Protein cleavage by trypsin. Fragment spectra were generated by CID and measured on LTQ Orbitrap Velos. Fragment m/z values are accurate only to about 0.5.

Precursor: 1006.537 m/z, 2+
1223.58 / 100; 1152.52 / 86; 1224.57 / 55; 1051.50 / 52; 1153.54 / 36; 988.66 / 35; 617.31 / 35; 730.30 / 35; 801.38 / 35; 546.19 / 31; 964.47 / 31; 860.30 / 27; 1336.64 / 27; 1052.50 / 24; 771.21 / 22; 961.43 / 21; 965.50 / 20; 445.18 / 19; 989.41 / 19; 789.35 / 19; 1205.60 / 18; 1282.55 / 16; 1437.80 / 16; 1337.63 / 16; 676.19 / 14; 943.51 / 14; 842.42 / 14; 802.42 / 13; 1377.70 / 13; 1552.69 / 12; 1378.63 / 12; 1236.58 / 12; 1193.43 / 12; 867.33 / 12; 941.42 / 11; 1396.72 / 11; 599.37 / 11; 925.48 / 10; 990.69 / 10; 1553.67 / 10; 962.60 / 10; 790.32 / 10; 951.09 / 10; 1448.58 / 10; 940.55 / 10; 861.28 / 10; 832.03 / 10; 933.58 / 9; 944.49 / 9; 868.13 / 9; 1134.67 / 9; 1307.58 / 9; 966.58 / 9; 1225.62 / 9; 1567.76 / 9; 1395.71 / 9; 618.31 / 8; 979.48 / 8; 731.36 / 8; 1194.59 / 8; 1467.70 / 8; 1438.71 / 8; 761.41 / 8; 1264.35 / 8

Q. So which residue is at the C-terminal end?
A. Lysine (K)

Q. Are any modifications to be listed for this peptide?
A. None.

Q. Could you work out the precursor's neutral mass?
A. 2011.059 Da = 2 × (m/z − 1.00728).

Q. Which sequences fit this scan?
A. LFAGADTLATSYALATGIQK (0.99)

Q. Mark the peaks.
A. 445.18 y4, 546.19 y5, 617.31 y6, 730.30 y7, 801.38 y8, 964.47 y9, 1051.50 y10, 1152.52 y11, 1223.58 y12, 1336.64 y13, 1437.80 y14, 1552.69 y15, 676.19 b7, 789.35 b8, 860.30 b9, 961.43 b10, 1282.55 b13, 1395.71 b14, 1567.76 b16, 1205.60 y12-H2O, 842.42 b9-H2O, 1193.43 b12-H2O, 1264.35 b13-H2O, 1377.70 b14-H2O, 1448.58 b15-H2O, 761.41 a8, 618.31 y6 isotope, 731.36 y7 isotope, 790.32 b8 isotope, 802.42 y8 isotope, 861.28 b9 isotope, 962.60 b10 isotope, 965.50 y9 isotope, 1052.50 y10 isotope, 1153.54 y11 isotope, 1194.59 b12-H2O isotope, 1224.57 y12 isotope, 1337.63 y13 isotope, 1378.63 b14-H2O isotope, 1553.67 y15 isotope

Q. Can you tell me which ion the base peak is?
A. Assignment for m/z 1223.58: y12, i.e. the last 12 residues (ATSYALATGIQK), charge 1+.

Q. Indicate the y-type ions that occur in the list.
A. y4, y5, y6, y7, y8, y9, y10, y11, y12, y13, y14 and y15.